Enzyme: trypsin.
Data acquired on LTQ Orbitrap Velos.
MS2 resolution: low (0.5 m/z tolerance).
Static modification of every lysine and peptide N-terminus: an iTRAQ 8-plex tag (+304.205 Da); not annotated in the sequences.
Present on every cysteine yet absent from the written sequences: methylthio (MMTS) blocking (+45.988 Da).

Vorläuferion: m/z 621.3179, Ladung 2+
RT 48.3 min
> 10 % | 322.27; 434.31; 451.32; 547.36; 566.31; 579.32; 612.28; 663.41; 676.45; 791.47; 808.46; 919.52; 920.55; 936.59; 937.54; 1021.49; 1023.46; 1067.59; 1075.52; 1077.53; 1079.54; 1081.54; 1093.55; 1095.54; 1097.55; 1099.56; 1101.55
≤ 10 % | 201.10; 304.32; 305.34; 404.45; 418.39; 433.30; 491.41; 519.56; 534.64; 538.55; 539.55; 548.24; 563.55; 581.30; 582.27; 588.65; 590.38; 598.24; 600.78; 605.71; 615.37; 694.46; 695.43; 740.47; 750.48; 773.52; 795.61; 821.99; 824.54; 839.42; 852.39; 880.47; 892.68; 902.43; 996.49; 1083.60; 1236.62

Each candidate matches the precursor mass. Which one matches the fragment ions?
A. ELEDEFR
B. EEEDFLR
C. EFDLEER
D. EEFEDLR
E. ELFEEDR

The answer is A. How many b and y ions match? 12 for A, 5 for B, 7 for C, 6 for D and 8 for E.

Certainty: confident, 98%
Assignments: 304.32 y_2-H2O, 322.27 y_2, 433.30 y_3-H2O, 434.31 b_1, 451.32 y_3, 519.56 a_2, 547.36 b_2, 566.31 y_4, 612.28 parent-H2O++, 676.45 b_3, 695.43 y_5, 773.52 b_4-H2O, 791.47 b_4, 808.46 y_6, 902.43 b_5-H2O, 920.55 b_5, 1067.59 b_6